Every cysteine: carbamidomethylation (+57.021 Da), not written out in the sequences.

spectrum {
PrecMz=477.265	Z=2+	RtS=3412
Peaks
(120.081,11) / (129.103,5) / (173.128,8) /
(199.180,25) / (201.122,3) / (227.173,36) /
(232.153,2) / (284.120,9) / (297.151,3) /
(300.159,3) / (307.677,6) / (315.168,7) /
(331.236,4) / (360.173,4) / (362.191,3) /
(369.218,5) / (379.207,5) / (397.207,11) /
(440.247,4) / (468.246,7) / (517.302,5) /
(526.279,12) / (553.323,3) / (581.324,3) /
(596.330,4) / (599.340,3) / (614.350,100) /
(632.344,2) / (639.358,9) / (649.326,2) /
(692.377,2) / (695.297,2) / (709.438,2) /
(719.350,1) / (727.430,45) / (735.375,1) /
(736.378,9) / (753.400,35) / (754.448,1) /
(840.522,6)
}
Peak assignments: 120.081 -> imm. F, 173.128 -> a2, 201.122 -> b2, 297.151 -> b3-H2O, 315.168 -> b3, 379.207 -> y3, 526.279 -> y4, 639.358 -> y5, 736.378 -> y6-NH3, 753.400 -> y6
Proposed peptide: SINLFFGR 0.98
Modified residues: none
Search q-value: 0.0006
Order not fixed by the main ion series: S1-I2, F6-R8

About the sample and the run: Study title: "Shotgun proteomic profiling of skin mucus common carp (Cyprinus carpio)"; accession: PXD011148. Sample organism: Cyprinus carpio. enzyme=trypsin. Instrument for these spectra: TripleTOF 5600.